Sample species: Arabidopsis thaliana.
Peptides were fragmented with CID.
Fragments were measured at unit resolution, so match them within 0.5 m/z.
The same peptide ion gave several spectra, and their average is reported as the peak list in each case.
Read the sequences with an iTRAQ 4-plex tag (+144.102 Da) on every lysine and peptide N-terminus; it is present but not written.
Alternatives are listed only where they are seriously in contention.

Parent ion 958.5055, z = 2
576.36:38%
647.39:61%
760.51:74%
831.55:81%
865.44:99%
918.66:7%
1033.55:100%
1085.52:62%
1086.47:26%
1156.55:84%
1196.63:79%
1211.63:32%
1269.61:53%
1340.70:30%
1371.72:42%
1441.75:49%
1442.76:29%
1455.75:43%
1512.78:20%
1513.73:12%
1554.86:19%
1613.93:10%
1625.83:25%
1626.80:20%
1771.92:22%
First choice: SATAASSYAMALADVAK, firm
Chemical formula: C77[13C]6H138N20[15N]2O27S
Monoisotopic mass: 1914.9964 Da
Backbone bonds with an ion: 12 of 16
Order taken from the database: S1-A2, A5-S7, A9-M10
What each peak is: 1033.55 = y(9), 865.44 = b(8)-H2O, 1156.55 = b(11), 831.55 = y(7), 1196.63 = y(10), 760.51 = y(6), 1085.52 = b(10), 647.39 = y(5), 1269.61 = b(12), 1441.75 = y(13), 1455.75 = b(14), 576.36 = y(4), 1340.70 = b(13), 1442.76 = y(13) 13C, 1086.47 = b(10) 13C, 1625.83 = b(16), 1512.78 = y(14), 1626.80 = b(16) 13C, 1554.86 = b(15), 1513.73 = y(14) 13C, 1613.93 = y(15)